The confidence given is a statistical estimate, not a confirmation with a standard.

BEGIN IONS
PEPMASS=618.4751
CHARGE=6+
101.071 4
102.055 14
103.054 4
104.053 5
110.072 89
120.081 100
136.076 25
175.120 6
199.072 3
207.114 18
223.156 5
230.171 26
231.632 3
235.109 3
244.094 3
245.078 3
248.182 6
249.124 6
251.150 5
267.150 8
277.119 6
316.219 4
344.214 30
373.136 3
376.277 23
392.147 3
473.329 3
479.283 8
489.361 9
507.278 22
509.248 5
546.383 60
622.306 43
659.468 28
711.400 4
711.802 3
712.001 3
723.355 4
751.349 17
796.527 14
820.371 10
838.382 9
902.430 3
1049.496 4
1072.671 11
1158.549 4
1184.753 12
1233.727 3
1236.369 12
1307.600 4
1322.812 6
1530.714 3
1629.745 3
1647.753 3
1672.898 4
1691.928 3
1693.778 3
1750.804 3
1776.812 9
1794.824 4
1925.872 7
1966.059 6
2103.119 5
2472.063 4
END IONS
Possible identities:
1) (tmt)-NYDESFFEDQVHHRPPASEYTMHLGLK(tmt) (confident)
Calculated mass: 3704.8088 Da
Mass error: -0.5 ppm
Protein: Catenin delta-2 (CTNND2, Q9UQB3)
Precursor neutral mass: 3704.807 Da
Order not shown by the fragments: F6-V11, H13-R14, P15-M22
Peak identities:
mz,ion
120.081,Imm-F
110.072,Imm-H
546.383,y3
622.306,b3
344.214,b1
659.468,y4
230.171,whole tag
136.076,Imm-Y
376.277,y1
507.278,b2
207.114,internal SF-CO
751.349,b4
796.527,y5
102.055,Imm-E
820.371,b5-H2O
838.382,b5
489.361,y2
479.283,a2
249.124,internal FE-CO
277.119,internal FE
1966.059,y15
2103.119,y16
251.150,internal HL
104.053,Imm-M
223.156,internal HL-CO
1672.898,y13
316.219,a1
723.355,a4
101.071,Imm-Q
245.078,internal DE
244.094,internal DQ
235.109,internal SF
373.136,internal EDQ
392.147,internal FED

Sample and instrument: In terms of species, the sample is from Homo sapiens. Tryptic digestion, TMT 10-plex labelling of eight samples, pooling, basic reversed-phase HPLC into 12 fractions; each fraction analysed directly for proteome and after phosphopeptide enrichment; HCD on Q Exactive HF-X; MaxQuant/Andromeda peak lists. Recorded for this sample: strain: iPSC line with NKX2-1 GFP and SFTPC tdTomato reporters; material: iPSC-derived alveolar epithelial type 2 cells; genotype: doxycycline-inducible KRAS G12D in AAVS1; extract: whole proteome; tmt mix: doxycycline vs vehicle. Enzymatic digestion was performed using trypsin. The instrument was Q Exactive HF-X. Charge deconvolution was applied to those fragments whose charge was readable.